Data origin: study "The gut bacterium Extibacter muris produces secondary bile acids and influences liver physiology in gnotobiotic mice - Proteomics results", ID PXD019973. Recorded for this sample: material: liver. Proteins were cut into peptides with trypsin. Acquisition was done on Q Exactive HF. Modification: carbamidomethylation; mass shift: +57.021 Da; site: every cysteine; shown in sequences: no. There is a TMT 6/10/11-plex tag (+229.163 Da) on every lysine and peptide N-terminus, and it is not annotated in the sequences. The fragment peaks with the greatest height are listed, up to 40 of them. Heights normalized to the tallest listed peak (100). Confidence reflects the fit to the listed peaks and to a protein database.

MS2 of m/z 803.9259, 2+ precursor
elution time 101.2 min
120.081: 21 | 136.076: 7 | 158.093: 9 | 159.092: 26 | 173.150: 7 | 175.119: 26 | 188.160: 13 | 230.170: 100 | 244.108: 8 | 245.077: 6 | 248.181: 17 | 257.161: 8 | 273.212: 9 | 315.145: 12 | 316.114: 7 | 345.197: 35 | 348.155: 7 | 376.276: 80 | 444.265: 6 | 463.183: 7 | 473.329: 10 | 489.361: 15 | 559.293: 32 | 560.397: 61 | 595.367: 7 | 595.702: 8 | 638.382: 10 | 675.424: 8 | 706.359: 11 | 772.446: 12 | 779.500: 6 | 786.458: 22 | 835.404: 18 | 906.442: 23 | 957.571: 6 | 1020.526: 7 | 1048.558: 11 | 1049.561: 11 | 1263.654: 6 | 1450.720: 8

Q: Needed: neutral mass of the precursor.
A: The value is 1605.837 Da, the product of (m/z − 1.00728) and 2.

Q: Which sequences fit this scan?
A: DVDFEAIWGAVR
Certainty: 0.99

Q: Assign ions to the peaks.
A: 120.081 imm(F); 158.093 y1-NH3; 159.092 imm(W); 175.119 y1; 230.170 tag ion; 257.161 y2-NH3; 315.145 WGA internal; 345.197 b1; 348.155 FEA internal; 444.265 b2; 463.183 DFEA internal; 559.293 b3; 706.359 b4; 772.446 y7; 835.404 b5; 906.442 b6; 1048.558 y9; 1049.561 y9 13C

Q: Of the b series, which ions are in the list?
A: b1, b2, b3, b4, b5 and b6.

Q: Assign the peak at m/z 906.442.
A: m/z 906.442 corresponds to b6, i.e. the first 6 residues (DVDFEA), charge 1+.

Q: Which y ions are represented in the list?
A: y1, y7 and y9.